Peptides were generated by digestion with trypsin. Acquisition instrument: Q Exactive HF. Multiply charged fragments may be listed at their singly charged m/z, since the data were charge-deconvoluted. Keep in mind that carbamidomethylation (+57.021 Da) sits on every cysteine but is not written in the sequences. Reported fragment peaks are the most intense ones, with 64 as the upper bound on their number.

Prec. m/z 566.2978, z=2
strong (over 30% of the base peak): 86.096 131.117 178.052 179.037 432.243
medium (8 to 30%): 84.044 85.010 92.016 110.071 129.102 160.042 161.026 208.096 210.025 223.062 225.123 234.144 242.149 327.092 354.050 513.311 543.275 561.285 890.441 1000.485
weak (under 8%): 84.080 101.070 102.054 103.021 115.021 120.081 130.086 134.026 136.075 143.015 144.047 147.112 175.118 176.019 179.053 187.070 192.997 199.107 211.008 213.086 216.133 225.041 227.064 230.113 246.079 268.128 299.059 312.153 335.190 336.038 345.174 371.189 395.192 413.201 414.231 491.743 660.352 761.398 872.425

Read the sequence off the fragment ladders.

Precursor (2+) at m/z 566.2978: neutral mass 1130.581 Da.

y ions read from the C-terminal end; the starting point is water plus a proton (19.018):
y1 147.112: +128.094 = K
y2 234.144: +87.032 = S
y3 335.190: +101.046 = T
y4 432.243: +97.053 = P
y5 561.285: +129.042 = E
y6 660.352: +99.067 = V
y7 761.398: +101.046 = T
y8 890.441: +129.043 = E
Spacing between the final y ion and MH+: 241.15 = maybe L/I + Q; order not shown

The b series is read from the N-terminus and starts from a proton (1.007):
b2 242.149: +241.142 = maybe L/I + Q; order not shown
b3 371.189: +129.040 = E

So far the sequence reads (241.142 Da)ETVEPTSK, with masses in place of the unread parts.

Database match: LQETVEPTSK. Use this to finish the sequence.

Gap 241.142 -> LQ (241.143)
Total: 1130.582 Da calculated, 1130.581 Da from the precursor.

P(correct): 99%
Ions assigned: 147.112 (y1), 234.144 (y2), 335.190 (y3), 432.243 (y4), 561.285 (y5), 660.352 (y6), 761.398 (y7), 890.441 (y8), 242.149 (b2), 371.189 (b3), 129.102 (y1-H2O), 130.086 (y1-NH3), 216.133 (y2-H2O), 414.231 (y4-H2O), 543.275 (y5-H2O), 872.425 (y8-H2O), 1000.485 (y9-H2O), 225.123 (b2-NH3), 84.044 (imm. E-H2O), 84.080 (imm. K-NH3), 86.096 (imm. L/I), 101.070 (imm. Q), 102.054 (imm. E)